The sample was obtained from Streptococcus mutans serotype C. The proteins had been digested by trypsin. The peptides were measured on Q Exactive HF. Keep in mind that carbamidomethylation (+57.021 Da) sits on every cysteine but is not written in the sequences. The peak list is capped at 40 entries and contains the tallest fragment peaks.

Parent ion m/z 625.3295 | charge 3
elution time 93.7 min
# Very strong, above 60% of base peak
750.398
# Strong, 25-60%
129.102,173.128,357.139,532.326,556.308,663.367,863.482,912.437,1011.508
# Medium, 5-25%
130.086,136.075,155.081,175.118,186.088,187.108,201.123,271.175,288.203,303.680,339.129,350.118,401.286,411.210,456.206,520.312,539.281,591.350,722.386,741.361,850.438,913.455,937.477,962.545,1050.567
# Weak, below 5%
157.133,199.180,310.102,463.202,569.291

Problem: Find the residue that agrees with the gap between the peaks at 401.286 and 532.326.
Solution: The gap comes to 131.040. The residue that fits is methionine (M), residue mass 131.040.

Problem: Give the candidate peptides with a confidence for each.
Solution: KIEGQPGSDVLSMMLLR (confidence 90%)

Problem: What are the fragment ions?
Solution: 155.081 int. PG, 175.118 y1, 186.088 int. GQ, 271.175 y2-17, 288.203 y2, 350.118 int. SMM, 357.139 int. PGSD, 401.286 y3, 456.206 int. PGSDV, 463.202 int. LSMM, 532.326 y4, 539.281 b5-17, 556.308 b5, 569.291 int. PGSDVL, 663.367 y5, 750.398 y6, 850.438 b16(2+), 863.482 y7, 912.437 b9, 962.545 y8, 1011.508 b10
Probable co-eluting peptide: SLLSQMAPYLK (2+, m/z 625.85): 201.123 b2, 520.312 y4, 591.350 y5, 722.386 y6, 937.477 y8, 1050.567 y9